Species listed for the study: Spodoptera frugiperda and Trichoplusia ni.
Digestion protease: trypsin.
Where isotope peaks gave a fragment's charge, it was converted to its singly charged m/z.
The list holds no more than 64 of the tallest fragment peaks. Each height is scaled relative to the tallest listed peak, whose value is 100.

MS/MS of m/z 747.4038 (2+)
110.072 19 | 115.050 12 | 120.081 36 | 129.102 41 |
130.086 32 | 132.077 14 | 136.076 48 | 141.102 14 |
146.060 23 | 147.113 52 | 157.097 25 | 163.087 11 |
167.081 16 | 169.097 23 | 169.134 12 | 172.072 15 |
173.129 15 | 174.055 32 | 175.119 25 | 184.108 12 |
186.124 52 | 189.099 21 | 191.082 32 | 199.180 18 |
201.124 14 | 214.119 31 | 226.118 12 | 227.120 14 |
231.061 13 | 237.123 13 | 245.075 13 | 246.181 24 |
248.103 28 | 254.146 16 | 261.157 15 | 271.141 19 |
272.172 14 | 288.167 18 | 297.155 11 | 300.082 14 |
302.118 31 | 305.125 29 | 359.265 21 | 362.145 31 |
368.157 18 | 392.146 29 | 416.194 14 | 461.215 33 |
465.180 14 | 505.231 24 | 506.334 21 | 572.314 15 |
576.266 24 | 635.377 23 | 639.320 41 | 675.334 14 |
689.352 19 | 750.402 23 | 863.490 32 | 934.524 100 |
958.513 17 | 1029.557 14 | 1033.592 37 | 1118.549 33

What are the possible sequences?
VGGGW[Trp->Kynurenin]VALDEFLVK
Conf.: strong, 90%
Could also be: none

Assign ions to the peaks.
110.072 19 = ? | 115.050 12 = internal GG | 120.081 36 = immonium F | 129.102 41 = a2 |
130.086 32 = y1-NH3 | 132.077 14 = ? | 136.076 48 = ? | 141.102 14 = ? |
146.060 23 = ? | 147.113 52 = y1 | 157.097 25 = b2 | 163.087 11 = ? |
167.081 16 = ? | 169.097 23 = ? | 169.134 12 = ? | 172.072 15 = internal GGG |
173.129 15 = ? | 174.055 32 = ? | 175.119 25 = ? | 184.108 12 = ? |
186.124 52 = a3 | 189.099 21 = ? | 191.082 32 = ? | 199.180 18 = ? |
201.124 14 = ? | 214.119 31 = b3 | 226.118 12 = ? | 227.120 14 = ? |
231.061 13 = ? | 237.123 13 = ? | 245.075 13 = internal DE | 246.181 24 = y2 |
248.103 28 = internal GW[Trp->Kynurenin] | 254.146 16 = ? | 261.157 15 = ? | 271.141 19 = b4 |
272.172 14 = ? | 288.167 18 = ? | 297.155 11 = ? | 300.082 14 = ? |
302.118 31 = ? | 305.125 29 = internal GGW[Trp->Kynurenin] | 359.265 21 = y3 | 362.145 31 = internal GGGW[Trp->Kynurenin] |
368.157 18 = ? | 392.146 29 = internal DEF | 416.194 14 = ? | 461.215 33 = b5 |
465.180 14 = ? | 505.231 24 = internal LDEF | 506.334 21 = y4 | 572.314 15 = ? |
576.266 24 = ? | 635.377 23 = y5 | 639.320 41 = ? | 675.334 14 = ? |
689.352 19 = y13-NH3++ | 750.402 23 = y6 | 863.490 32 = y7 | 934.524 100 = y8 |
958.513 17 = ? | 1029.557 14 = ? | 1033.592 37 = y9 | 1118.549 33 = ?

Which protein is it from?
Uncharacterized protein LOC118277469 isoform X1 (LOC118277469, A0A9R0EX24, Spodoptera frugiperda), residues 8978 to 8991 (shared; other genes: 2).

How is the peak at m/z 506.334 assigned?
The ion at m/z 506.334 is y4, corresponding to the last 4 residues (FLVK), charge 1+.

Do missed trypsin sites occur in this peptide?
Count: 0.